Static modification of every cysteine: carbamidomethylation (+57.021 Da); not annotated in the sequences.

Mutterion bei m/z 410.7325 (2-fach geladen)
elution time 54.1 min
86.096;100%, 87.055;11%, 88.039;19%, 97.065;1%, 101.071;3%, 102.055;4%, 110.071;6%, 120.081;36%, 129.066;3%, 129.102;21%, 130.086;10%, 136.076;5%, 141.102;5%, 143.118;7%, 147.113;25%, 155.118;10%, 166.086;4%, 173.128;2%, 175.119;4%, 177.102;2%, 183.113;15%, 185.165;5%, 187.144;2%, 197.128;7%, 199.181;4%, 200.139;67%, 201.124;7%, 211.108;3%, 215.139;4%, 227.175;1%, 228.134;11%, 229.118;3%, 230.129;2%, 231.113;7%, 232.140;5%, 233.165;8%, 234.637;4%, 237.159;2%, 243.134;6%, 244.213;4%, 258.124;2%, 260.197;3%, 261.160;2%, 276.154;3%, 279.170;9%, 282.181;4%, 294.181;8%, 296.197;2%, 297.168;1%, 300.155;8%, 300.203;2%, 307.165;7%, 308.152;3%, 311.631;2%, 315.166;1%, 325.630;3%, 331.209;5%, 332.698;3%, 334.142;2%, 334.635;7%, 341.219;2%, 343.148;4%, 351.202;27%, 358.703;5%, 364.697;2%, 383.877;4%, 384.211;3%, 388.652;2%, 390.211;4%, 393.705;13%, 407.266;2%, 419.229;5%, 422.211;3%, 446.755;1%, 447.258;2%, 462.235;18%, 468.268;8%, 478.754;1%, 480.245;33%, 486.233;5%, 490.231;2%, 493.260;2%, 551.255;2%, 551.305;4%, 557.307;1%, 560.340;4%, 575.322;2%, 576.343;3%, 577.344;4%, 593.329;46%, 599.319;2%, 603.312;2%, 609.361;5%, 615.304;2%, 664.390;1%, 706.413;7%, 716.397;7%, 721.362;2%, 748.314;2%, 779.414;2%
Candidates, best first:
#1 NLIEGFK (0.99)
PTMs: none
Theoretical neutral mass: 819.4491 Da
Protein match: Uncharacterized protein (EHI_068510, C4LU42)
Organism: Entamoeba histolytica
Order not shown by the fragments: none
Peaks accounted for:
86.096  imm. L/I
87.055  a1
102.055  imm. E
120.081  imm. F
129.102  y1-H2O
130.086  y1-NH3
147.113  y1
199.181  int LI-CO
200.139  a2
211.108  b2-NH3
215.139  int IE-CO
227.175  int LI
228.134  b2
243.134  int IE
294.181  y2
297.168  y5++
300.155  int IEG
334.142  int EGF
341.219  b3
351.202  y3
462.235  y4-H2O
480.245  y4
575.322  y5-H2O
593.329  y5
706.413  y6

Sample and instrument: The biological source of the sample is Entamoeba histolytica HM-1:IMSS. Peptides were produced with trypsin as the protease. Recorded on Orbitrap Fusion Lumos.